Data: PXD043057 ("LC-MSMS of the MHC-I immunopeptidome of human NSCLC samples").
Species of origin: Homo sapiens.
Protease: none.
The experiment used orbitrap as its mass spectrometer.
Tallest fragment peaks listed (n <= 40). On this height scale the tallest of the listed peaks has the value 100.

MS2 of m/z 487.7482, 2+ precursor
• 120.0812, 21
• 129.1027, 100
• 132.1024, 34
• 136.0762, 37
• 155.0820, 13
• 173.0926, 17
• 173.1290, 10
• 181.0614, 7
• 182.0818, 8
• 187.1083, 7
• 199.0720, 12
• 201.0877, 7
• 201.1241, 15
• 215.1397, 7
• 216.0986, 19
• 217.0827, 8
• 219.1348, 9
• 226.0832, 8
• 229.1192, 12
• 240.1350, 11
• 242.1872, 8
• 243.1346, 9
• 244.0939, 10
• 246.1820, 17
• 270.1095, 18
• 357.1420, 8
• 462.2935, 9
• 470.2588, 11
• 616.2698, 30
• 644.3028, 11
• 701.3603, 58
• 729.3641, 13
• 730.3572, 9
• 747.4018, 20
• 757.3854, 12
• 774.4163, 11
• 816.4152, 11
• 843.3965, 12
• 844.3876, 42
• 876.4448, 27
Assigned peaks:
701.3603  a7
132.1024  y1
616.2698  b6
173.0926  a2
729.3641  b7
843.3965  b8
757.3854  y7-NH3
229.1192  y2-NH3
774.4163  y7
201.0877  b2
Candidate: AEDRSGINL [confident, 98%]
Precursor error: -1.1 ppm | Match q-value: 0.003 | Organism: Homo sapiens | Precursor neutral mass: 973.482 Da